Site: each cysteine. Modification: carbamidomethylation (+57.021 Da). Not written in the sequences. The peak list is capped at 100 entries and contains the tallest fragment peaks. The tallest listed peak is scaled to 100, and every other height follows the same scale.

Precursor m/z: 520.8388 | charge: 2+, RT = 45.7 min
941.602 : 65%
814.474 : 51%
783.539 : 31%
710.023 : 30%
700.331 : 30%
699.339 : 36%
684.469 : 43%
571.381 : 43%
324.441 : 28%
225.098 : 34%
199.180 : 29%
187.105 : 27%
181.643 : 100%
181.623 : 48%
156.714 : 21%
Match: VSAVIPTLLK [0.99]
Chemical formula: C49H89N11O13
Calculated monoisotopic mass: 1039.6641 Da
Explained intensity: 34%
Bond coverage: 5 of 9
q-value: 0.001
Protein's organism: Saccharomyces cerevisiae
Residues the ladder does not order: P6-K10
Labelled peaks: 571.381 = y5 | 684.469 = y6 | 783.539 = y7 | 941.602 = y9 | 187.105 = b2

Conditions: The sample material stems from Saccharomyces cerevisiae. Enzyme used for proteolysis: trypsin. Tandem mass spectra were obtained on Orbitrap Eclipse by means of HCD fragmentation.